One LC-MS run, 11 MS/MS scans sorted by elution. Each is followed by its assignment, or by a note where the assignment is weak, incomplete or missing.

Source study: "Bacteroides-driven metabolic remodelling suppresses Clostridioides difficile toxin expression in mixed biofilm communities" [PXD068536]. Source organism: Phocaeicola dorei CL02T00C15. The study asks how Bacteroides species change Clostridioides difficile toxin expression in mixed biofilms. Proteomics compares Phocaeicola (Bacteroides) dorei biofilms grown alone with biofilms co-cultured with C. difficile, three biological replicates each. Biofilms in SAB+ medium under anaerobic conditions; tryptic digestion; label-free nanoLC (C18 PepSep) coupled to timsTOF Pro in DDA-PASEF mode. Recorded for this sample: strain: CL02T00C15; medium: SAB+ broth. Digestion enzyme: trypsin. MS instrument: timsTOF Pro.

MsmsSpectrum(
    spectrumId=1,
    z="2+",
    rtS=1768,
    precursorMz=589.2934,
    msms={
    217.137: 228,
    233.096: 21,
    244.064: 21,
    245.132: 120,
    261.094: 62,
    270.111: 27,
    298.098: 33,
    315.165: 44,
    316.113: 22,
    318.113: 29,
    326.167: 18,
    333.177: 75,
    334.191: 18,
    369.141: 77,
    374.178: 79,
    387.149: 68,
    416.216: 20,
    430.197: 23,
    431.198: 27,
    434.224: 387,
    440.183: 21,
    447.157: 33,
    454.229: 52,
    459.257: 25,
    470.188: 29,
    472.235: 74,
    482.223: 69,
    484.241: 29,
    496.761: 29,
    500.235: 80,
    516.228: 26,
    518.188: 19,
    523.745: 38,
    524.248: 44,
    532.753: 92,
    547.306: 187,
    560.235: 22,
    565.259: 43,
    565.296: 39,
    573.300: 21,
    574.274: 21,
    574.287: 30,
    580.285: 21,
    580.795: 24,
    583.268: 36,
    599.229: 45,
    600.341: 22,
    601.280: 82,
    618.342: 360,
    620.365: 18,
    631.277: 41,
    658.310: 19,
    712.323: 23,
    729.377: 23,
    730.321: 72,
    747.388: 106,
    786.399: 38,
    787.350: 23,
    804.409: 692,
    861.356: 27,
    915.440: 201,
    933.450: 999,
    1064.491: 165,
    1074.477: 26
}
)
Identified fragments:
333.177 y3 +EGK
434.224 y4 +T
547.306 y5 +I
618.342 y6 +A
747.388 y7 +E
804.409 y8 +G
933.450 y9 +E
1064.491 y10 +M
532.753 y10++
245.132 b2 +LM
374.178 b3 +E
431.198 b4 +G
560.235 b5 +E
631.277 b6 +A
315.165 y3-H2O
416.216 y4-H2O
600.341 y6-H2O
729.377 y7-H2O
786.399 y8-H2O
915.440 y9-H2O
523.745 y10-H2O++
217.137 a2
580.285 precursor-H2O++
316.113 int(EGE)
318.113 int(MEG)
387.149 int(EGEA)
447.157 int(MEGE)
524.248 y10-H2O++ M+1
Putative peptide: LMEGEAITEGK
Confidence: secure
Modifications: none
Bond coverage: 8 of 10

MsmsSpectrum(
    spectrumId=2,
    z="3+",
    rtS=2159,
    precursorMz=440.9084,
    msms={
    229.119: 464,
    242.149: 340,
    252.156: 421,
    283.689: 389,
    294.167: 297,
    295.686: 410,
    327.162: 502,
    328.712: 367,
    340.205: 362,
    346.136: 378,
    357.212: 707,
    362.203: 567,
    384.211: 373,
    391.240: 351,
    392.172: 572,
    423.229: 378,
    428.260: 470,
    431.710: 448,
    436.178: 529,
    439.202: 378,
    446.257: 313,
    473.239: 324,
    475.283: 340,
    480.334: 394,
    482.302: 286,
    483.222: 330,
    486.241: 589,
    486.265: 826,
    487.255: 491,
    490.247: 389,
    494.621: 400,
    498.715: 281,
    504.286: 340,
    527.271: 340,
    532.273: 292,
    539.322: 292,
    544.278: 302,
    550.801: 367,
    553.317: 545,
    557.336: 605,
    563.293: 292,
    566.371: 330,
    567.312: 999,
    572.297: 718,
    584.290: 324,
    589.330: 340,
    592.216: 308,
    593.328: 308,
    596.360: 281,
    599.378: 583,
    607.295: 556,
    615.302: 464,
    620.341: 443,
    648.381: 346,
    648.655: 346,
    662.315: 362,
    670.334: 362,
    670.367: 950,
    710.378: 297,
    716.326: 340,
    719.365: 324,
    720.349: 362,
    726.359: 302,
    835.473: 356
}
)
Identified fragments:
362.203 y4
475.283 y5 +I
589.330 y6 +N
835.473 y8 +VF
357.212 b3 +EKV
486.265 b4 +E
572.297 y6-NH3
719.365 y7-NH3
567.312 b5-H2O
Putative peptide: EKVEVFNIGTGK
Confidence: probable
Modifications: none
Bond coverage: 5 of 11
From protein: UDP-glucose 4-epimerase (galE, A0A5C6KWG7)

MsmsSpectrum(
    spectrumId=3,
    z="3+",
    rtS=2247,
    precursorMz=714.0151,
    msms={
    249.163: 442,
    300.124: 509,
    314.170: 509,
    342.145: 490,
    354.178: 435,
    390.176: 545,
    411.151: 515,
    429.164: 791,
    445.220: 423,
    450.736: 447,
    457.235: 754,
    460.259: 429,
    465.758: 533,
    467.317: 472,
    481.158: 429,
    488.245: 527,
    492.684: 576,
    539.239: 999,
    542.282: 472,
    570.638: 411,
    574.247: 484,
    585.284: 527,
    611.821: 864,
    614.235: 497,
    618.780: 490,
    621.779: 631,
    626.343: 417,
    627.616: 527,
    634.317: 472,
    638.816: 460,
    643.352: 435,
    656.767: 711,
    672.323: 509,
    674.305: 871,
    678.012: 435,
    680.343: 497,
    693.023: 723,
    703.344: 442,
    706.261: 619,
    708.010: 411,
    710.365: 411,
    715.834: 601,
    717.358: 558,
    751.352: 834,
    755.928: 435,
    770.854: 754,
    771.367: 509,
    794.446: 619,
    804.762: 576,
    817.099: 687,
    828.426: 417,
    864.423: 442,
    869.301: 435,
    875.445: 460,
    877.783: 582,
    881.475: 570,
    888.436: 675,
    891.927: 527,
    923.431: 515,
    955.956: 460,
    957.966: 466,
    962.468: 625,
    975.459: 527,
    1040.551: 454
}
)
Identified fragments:
465.758 y8++
770.854 y13++
955.956 y16++ +EQL
674.305 b11++
457.235 y8-NH3++
888.436 b15-H2O++
708.010 precursor-H2O+++
Putative peptide: TKEQLSM(+15.99)NDFHLYAVEAK
Confidence: uncertain

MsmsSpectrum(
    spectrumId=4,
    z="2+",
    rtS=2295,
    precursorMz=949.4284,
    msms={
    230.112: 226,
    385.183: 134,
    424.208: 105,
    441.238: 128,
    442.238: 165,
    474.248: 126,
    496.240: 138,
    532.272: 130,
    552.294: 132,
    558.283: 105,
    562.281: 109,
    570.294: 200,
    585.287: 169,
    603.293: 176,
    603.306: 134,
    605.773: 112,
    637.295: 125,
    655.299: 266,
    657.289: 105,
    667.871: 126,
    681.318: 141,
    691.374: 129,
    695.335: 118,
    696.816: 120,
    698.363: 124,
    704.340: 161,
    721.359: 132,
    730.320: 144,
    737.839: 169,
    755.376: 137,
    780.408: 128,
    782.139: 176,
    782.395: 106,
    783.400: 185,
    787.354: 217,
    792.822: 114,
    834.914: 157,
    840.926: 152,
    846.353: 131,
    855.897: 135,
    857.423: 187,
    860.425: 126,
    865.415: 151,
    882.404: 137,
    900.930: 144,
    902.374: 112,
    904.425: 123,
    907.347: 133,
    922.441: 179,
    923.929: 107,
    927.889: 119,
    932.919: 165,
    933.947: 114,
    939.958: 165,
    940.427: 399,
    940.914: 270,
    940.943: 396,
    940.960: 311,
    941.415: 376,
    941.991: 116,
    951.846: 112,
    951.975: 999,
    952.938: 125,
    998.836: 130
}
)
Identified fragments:
496.240 y4
603.293 b6
585.287 b6-H2O
940.427 precursor-H2O++
940.914 precursor-NH3++
941.415 precursor-NH3++ M+1
Putative peptide: LSETATNYTEYEFSDK
Confidence: uncertain

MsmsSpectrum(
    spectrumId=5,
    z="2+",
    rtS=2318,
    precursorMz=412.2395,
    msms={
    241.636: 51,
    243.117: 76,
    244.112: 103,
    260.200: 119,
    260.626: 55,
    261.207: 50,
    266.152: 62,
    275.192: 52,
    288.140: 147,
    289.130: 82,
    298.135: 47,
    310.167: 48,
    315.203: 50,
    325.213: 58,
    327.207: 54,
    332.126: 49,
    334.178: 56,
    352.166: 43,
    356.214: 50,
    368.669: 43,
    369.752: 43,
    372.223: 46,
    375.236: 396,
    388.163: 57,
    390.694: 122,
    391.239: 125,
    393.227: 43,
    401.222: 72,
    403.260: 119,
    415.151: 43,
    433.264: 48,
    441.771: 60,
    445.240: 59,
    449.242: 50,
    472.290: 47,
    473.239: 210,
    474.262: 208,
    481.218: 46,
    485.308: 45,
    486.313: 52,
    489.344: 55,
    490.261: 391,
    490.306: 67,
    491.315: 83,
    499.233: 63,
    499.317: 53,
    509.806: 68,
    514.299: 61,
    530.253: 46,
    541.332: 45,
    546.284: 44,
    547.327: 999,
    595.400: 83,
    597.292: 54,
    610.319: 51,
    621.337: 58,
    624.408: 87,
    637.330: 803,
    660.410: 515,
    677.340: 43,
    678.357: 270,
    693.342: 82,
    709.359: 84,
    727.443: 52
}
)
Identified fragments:
260.200 y2 +LK
391.239 y3 +M
490.306 y4 +V
547.327 y5 +G
660.410 y6 +I
334.178 b3 +YIG
546.284 b5-H2O
288.140 int(GVM)
401.222 int(IGVM)
Putative peptide: YIGVMLK
Confidence: secure
Modifications: none
Bond coverage: 5 of 6
From protein: 6-phosphogluconate dehydrogenase, decarboxylating (gnd, A0A4R4GHJ3)

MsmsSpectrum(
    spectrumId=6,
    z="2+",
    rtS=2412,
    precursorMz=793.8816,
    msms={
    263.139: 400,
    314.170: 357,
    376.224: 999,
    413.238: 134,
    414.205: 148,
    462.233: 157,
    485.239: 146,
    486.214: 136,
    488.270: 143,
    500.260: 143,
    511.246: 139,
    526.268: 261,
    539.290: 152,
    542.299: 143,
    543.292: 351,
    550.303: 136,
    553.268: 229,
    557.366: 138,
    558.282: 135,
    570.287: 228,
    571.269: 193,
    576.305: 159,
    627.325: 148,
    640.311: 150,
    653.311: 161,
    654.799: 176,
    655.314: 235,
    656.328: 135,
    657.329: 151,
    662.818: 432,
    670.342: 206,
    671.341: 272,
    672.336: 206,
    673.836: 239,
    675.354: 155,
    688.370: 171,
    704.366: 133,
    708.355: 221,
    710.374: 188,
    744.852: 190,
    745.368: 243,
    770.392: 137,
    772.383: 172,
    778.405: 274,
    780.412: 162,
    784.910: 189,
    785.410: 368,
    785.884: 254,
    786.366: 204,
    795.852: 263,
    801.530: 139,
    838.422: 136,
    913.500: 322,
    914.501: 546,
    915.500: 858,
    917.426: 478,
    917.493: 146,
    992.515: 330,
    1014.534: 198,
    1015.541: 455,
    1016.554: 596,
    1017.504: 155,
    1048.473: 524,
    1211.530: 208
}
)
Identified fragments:
688.370 y6
917.426 y8 +ND
1048.473 y9 +M
1211.530 y10 +Y
662.818 y11++ +L
263.139 b2 +VY
376.224 b3 +L
539.290 b4 +Y
670.342 y6-H2O
671.341 y6-NH3
786.366 y7-NH3
Putative peptide: VYLYMNDNENALK
Confidence: probable
Modifications: none
Bond coverage: 5 of 12

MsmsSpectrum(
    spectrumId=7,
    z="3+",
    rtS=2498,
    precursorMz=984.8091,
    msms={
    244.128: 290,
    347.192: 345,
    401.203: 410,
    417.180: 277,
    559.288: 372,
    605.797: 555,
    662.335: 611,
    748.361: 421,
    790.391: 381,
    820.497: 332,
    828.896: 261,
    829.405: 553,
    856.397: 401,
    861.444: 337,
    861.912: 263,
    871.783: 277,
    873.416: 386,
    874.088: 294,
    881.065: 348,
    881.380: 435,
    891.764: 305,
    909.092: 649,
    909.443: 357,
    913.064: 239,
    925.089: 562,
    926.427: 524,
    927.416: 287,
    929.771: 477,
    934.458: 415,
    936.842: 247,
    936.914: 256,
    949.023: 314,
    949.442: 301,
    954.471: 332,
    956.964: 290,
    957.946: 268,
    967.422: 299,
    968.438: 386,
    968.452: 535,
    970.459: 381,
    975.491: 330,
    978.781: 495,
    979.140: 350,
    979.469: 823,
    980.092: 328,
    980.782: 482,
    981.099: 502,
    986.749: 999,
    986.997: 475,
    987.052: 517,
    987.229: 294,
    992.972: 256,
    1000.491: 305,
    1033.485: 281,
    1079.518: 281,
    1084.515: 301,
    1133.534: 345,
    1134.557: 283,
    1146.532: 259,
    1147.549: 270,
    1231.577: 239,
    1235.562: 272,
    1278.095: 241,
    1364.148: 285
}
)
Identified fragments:
347.192 y3 +EAK
662.335 y6 +SEV
790.391 y7 +Q
748.361 y13++
861.912 y15++ +LN
1033.485 y18++ +NTQ
909.092 y24+++
559.288 b5
1084.515 b10-H2O
978.781 precursor-H2O+++
979.140 precursor-NH3+++
979.469 precursor-NH3+++ M+1
Putative peptide: NIPAYEQANTQLNQASQQYQSEVEAK
Confidence: probable
Modifications: none
Bond coverage: 8 of 25

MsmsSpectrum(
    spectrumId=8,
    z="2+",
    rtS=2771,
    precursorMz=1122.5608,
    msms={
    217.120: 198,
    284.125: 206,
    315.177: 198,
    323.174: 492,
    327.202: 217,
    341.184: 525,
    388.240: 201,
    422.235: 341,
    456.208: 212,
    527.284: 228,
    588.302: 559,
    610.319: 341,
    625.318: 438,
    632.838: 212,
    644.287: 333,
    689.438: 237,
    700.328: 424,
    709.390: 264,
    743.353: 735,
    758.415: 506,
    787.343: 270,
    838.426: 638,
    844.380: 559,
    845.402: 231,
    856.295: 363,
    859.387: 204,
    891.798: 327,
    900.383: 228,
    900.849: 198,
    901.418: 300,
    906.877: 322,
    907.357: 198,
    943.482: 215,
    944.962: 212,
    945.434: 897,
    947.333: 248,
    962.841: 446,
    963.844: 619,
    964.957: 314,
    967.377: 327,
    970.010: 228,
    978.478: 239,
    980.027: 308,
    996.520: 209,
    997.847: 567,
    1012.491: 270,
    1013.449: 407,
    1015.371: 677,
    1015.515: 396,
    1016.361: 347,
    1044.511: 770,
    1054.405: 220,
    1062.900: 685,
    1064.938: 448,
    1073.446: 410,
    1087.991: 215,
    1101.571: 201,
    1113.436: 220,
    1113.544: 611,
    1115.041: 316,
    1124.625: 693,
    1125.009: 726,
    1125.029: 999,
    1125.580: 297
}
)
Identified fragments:
422.235 y3 +QFK
700.328 y5 +DY
844.380 y7 +GS
945.434 y8 +T
1044.511 y9 +V
341.184 b4
527.284 b6 +VS
743.353 b8 +TD
943.482 b10 +LS
1125.580 y10-H2O
323.174 b4-H2O
610.319 b7-H2O
838.426 b9-H2O
1113.544 precursor-H2O++
Putative peptide: VGPSVSTDLSASVVTGSDYQFK
Confidence: probable
Modifications: none
Bond coverage: 9 of 21
From protein: Lipoprotein (E1J06_13170, A0AAX2R576)

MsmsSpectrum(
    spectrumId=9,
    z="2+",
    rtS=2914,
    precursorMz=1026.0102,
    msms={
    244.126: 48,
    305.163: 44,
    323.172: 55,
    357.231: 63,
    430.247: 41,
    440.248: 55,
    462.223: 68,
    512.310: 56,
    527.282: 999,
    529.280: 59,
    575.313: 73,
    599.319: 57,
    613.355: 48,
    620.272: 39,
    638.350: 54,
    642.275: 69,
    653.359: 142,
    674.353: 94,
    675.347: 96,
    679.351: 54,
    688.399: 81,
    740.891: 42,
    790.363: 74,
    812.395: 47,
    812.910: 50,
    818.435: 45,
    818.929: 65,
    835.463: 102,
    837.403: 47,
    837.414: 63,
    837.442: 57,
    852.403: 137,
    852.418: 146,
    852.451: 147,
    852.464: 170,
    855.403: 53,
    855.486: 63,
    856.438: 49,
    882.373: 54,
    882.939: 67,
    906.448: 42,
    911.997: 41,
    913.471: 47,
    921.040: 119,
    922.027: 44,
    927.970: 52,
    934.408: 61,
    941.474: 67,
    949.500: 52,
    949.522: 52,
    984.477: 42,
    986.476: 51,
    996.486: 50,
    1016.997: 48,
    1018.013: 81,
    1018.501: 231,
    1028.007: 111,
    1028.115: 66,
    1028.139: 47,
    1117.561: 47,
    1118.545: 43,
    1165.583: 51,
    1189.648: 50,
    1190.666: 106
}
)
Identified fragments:
462.223 y4
575.313 y5 +L
688.399 y6 +L
835.463 y7 +F
512.310 b5
986.476 b9
818.435 y7-NH3
1016.997 precursor-H2O++
Putative peptide: GILVEEDTEETFLLNNSK
Confidence: probable
Modifications: none
Bond coverage: 6 of 17

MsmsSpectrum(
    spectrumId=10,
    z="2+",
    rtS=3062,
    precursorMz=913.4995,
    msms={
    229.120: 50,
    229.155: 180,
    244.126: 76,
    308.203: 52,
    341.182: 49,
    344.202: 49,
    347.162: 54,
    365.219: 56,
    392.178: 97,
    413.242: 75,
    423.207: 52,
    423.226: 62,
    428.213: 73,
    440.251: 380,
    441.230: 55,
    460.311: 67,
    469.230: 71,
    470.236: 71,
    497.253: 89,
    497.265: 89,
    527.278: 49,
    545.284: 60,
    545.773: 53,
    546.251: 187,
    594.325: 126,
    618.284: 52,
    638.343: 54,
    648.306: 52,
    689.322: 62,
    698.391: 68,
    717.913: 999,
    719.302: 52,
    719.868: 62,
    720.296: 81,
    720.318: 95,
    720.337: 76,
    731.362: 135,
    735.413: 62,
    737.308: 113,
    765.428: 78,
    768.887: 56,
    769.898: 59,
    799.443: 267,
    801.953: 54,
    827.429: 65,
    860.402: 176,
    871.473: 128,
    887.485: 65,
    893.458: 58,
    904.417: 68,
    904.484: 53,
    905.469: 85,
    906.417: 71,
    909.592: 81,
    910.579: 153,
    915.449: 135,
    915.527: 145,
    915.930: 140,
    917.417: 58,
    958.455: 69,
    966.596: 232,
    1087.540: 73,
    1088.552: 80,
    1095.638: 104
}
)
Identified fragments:
460.311 y4
966.596 y10
1095.638 y11 +E
717.913 y14++ +PEL
799.443 y15++ +Y
229.120 b2 +DL
392.178 b3 +Y
618.284 b5 +PE
731.362 b6 +L
860.402 b7 +E
917.417 b8 +G
904.484 precursor-H2O++
469.230 int(PELE)
Putative peptide: DLYPELEGPGPVVIISK
Confidence: probable
Modifications: none
Bond coverage: 7 of 16

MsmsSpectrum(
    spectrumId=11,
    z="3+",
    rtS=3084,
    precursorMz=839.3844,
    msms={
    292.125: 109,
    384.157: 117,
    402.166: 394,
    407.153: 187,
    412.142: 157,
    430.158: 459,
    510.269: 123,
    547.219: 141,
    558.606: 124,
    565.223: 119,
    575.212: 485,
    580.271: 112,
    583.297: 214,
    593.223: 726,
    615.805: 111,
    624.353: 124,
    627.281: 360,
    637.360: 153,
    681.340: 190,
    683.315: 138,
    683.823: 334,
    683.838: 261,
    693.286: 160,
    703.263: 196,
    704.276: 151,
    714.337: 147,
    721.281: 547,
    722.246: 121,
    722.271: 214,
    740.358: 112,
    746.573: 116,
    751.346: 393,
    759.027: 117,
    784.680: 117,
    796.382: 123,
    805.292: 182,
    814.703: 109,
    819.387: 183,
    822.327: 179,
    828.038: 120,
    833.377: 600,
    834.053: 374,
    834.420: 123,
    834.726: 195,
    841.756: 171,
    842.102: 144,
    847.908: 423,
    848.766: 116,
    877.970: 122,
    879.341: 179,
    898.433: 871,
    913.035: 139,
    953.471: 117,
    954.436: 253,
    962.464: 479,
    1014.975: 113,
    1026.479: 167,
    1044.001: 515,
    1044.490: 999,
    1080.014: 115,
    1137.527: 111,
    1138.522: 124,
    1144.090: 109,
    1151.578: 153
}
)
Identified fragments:
751.346 y6
627.281 y10++
683.823 y11++ +I
740.358 y12++ +L
819.387 y14++ +SA
847.908 y15++ +G
898.433 y16++ +T
962.464 y17++ +Q
1044.001 y18++ +Y
430.158 b5
593.223 b6 +Y
721.281 b7 +Q
822.327 b8 +T
879.341 b9 +G
412.142 b5-H2O
575.212 b6-H2O
703.263 b7-H2O
805.292 b8-NH3
402.166 a5
565.223 a6
693.286 a7
833.377 precursor-H2O+++
Putative peptide: GADDAYQTGSALISFHMPFNDMK
Confidence: probable
Modifications: none
Bond coverage: 9 of 22
From protein: NigD-like C-terminal beta sandwich domain-containing protein (CE91St7_28160, A0A076IR86)